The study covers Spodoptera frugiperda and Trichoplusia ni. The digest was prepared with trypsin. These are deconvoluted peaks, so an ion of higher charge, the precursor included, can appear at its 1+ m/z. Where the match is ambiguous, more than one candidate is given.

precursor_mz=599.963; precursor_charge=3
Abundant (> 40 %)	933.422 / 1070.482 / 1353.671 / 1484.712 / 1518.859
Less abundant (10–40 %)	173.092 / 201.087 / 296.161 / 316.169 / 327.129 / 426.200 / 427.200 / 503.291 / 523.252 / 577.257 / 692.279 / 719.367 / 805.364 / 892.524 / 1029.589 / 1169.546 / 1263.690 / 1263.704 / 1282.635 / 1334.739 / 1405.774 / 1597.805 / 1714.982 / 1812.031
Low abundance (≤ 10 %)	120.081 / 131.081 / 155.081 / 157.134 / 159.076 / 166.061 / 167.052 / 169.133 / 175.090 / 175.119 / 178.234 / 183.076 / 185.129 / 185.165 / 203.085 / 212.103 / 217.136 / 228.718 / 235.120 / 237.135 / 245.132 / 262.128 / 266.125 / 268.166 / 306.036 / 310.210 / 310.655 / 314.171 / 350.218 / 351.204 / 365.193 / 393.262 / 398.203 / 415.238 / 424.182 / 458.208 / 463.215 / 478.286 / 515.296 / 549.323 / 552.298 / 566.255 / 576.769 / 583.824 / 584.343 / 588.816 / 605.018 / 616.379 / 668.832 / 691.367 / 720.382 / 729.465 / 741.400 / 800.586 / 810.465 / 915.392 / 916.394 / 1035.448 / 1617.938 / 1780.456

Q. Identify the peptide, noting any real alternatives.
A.
* EAIMAIVHQLDNQC(cam)R, 99%

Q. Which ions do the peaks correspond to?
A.
mz,ion
157.13,int AI-CO
173.09,a2
175.09,int MA-CO
175.12,y1
183.08,b2-H2O
185.13,int AI
201.09,b2
203.09,int MA
217.14,int IM-CO
237.14,int VH
245.13,int IM
266.13,int HQ
296.16,b3-H2O
314.17,b3
316.17,int AIM
350.22,int IVH
365.19,int VHQ
415.24,int MAIV
427.20,b4-H2O
458.21,y7-H2O(2+)
576.77,y9-NH3(2+)
577.26,y4
668.83,y11-NH3(2+)
692.28,y5
805.36,y6
916.39,y7-NH3
933.42,y7
1070.48,y8
1169.55,y9
1282.64,y10
1353.67,y11
1484.71,y12
1597.81,y13